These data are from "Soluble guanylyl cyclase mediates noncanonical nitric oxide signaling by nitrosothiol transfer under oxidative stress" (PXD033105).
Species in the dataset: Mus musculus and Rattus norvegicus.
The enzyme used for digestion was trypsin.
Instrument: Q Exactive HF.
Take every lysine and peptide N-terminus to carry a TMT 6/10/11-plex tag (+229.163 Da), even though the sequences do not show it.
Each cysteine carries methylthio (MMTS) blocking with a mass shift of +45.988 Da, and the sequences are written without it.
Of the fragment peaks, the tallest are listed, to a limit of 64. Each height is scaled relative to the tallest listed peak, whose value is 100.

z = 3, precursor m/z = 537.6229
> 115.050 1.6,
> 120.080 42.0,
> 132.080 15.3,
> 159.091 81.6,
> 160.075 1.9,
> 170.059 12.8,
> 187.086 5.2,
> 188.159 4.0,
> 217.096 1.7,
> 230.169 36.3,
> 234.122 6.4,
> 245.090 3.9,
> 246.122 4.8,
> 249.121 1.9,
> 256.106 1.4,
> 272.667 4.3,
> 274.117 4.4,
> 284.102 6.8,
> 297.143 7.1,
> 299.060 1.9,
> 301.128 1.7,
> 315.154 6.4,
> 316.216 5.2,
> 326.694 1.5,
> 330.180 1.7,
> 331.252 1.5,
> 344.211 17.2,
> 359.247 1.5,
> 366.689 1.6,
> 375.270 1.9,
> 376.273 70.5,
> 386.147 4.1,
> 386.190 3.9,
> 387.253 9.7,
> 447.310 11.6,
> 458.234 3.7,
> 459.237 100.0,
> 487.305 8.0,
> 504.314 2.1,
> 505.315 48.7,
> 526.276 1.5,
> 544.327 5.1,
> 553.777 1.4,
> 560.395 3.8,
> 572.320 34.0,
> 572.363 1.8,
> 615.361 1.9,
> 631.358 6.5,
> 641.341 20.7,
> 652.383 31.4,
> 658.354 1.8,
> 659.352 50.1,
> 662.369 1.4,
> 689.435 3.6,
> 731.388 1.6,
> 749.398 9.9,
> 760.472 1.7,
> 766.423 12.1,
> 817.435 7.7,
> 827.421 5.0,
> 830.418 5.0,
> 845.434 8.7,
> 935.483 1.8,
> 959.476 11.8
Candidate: NDISWNFEK, 99%
Calculated monoisotopic mass: 1609.8506 Da; Mass error: -2.3 ppm; Matched intensity: 81%; Backbone bonds with an ion: 8 of 8; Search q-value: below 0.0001; Protein: Glutathione peroxidase 1 (Gpx1, P04041); Location: 156-164; Species: Rattus norvegicus; Neutral mass: 1609.847 Da; Residues whose order the peaks leave open: none
Fragment matches: b2 459.237, imm(W) 159.091, y1 376.273, b4 659.352, y2 505.315, imm(F) 120.080, intact tag 230.169, b3 572.320, y3 652.383, b4-H2O 641.341, b1 344.211, y4 766.423, b6 959.476, y4-NH3 749.398, b5 845.434, y2-H2O 487.305, a5 817.435, a4 631.358, a1 316.216, a3 544.327, b5-H2O 827.421, int(SW-CO) 246.122, int(SW) 274.117, y5-NH3 935.483, int(WN) 301.128, y3^2 326.694, y1-NH3 359.247, int(SW-H2O) 256.106